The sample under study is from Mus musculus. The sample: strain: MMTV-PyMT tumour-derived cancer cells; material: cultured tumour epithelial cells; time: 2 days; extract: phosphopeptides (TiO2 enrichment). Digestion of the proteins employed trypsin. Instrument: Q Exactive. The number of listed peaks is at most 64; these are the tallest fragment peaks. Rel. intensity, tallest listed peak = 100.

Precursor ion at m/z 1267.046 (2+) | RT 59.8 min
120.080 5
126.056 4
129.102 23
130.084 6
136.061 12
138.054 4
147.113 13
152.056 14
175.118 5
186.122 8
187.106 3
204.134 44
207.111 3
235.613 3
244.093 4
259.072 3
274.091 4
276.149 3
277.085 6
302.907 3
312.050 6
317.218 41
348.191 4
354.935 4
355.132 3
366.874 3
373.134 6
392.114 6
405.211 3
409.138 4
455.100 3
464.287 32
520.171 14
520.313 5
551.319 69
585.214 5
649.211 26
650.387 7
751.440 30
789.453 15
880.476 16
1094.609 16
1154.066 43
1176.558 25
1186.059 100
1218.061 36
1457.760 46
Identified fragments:
ion	m/z
y(1) +K	147.113
y(2) +G	204.134
y(3) +L	317.218
y(4) +F	464.287
y(5) +S	551.319
y(6) +V	650.387
y(7) +T	751.440
y(8) +E	880.476
y(10) +TL	1094.609
y(13) +PEH	1457.760
b(2) +M(ox)E	277.085
b(3) +D	392.114
b(4) +Q	520.171
b(5) +E	649.211
y(1)-H2O	129.102
y(1)-NH3	130.084
y(2)-H2O	186.122
y(2)-NH3	187.106
b(2)-H2O	259.072
b(5)-CH4SO	585.214
precursor-H3PO4²⁺	1218.061
DQ internal	244.093
SFL internal	348.191
EDQ internal	373.134
SFLG internal	405.211
F immonium	120.080
Peptide call: M(ox)EDQELM(ox)S(ph)PEHTLETVSFLGK, high
Modifications: oxidation on M1, oxidation on M7 and phosphorylation on S8 | Chemical formula: C104H166N25O42PS2 | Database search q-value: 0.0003 | From protein: Nestin (Nes, Q6P5H2) | Location: 616-636 | Species: Mus musculus | Observed mass: 2532.077 Da | Order not fixed by the main ion series: M1-E2, L6-S8, P9-H11, T12-L13